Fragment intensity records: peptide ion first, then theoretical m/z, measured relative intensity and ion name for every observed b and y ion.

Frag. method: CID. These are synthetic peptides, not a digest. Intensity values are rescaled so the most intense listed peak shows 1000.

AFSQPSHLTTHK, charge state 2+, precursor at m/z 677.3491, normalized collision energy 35
{1282.654, 1} "y11+"
{1207.585, 53} "b11+"
{1135.585, 75} "y10+"
{1070.526, 54} "b10+"
{1048.553, 16} "y9+"
{969.479, 52} "b9+"
{920.495, 1000} "y8+"
{868.431, 84} "b8+"
{823.442, 60} "y7+"
{755.347, 40} "b7+"
{736.410, 56} "y6+"
{641.831, 84} "y11++"
{618.288, 8} "b6+"
{604.296, 61} "b11++"
{599.351, 64} "y5+"
{568.296, 321} "y10++"
{535.767, 1} "b10++"
{531.256, 16} "b5+"
{524.780, 21} "y9++"
{486.267, 88} "y4+"
{485.243, 4} "b9++"
{460.751, 115} "y8++"
{434.203, 35} "b4+"
{412.225, 6} "y7++"
{385.219, 35} "y3+"
{378.177, 1} "b7++"
{368.709, 6} "y6++"
{306.145, 46} "b3+"
{284.172, 22} "y2+"
{219.113, 81} "b2+"

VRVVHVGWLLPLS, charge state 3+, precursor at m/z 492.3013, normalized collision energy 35
{1159.710, 1} "b10+"
{1046.626, 1} "b9+"
{933.542, 1} "b8+"
{884.524, 1} "y8+"
{785.456, 1} "y7+"
{747.462, 1} "b7+"
{690.441, 1} "b6+"
{688.414, 1} "y12++"
{685.427, 1000} "b12++"
{628.885, 28} "b11++"
{610.364, 1} "y11++"
{591.373, 14} "b5+"
{580.359, 545} "b10++"
{542.355, 1} "y5+"
{523.817, 47} "b9++"
{511.295, 1} "y9++"
{467.275, 13} "b8++"
{454.314, 9} "b4+"
{429.271, 9} "y4+"
{374.235, 9} "b7++"
{355.245, 2} "b3+"
{345.724, 11} "b6++"
{316.187, 140} "y3+"
{296.190, 9} "b5++"
{256.177, 1} "b2+"
{219.134, 4} "y2+"

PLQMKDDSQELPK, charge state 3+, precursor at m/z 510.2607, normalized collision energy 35
{1285.609, 4} "b11+"
{1190.572, 21} "y10+"
{1172.525, 19} "b10+"
{1059.532, 45} "y9+"
{1043.483, 4} "b9+"
{931.437, 106} "y8+"
{915.424, 15} "b8+"
{828.392, 19} "b7+"
{816.410, 117} "y7+"
{716.361, 842} "y12++"
{713.365, 22} "b6+"
{701.383, 239} "y6+"
{691.835, 40} "b12++"
{659.819, 1000} "y11++"
{643.308, 147} "b11++"
{614.351, 76} "y5+"
{598.338, 60} "b5+"
{595.790, 408} "y10++"
{586.766, 216} "b10++"
{530.269, 106} "y9++"
{522.245, 32} "b9++"
{486.292, 145} "y4+"
{470.243, 97} "b4+"
{466.222, 55} "y8++"
{458.216, 52} "b8++"
{414.700, 199} "b7++"
{408.709, 15} "y7++"
{357.250, 174} "y3+"
{357.186, 174} "b6++"
{351.195, 18} "y6++"
{339.203, 195} "b3+"
{307.679, 5} "y5++"
{244.166, 248} "y2+"
{211.144, 198} "b2+"
{179.128, 2} "y3++"
{147.113, 20} "y1+"

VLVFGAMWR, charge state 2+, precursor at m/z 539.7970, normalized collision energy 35
{979.518, 21} "y8+"
{904.475, 49} "b8+"
{866.434, 1000} "y7+"
{767.366, 976} "y6+"
{718.396, 88} "b7+"
{620.297, 579} "y5+"
{587.355, 85} "b6+"
{563.276, 126} "y4+"
{516.318, 82} "b5+"
{492.239, 129} "y3+"
{490.263, 35} "y8++"
{459.297, 168} "b4+"
{433.721, 291} "y7++"
{384.187, 6} "y6++"
{361.198, 113} "y2+"
{312.228, 310} "b3+"
{310.652, 2} "y5++"
{282.142, 1} "y4++"
{213.160, 380} "b2+"
{175.119, 27} "y1+"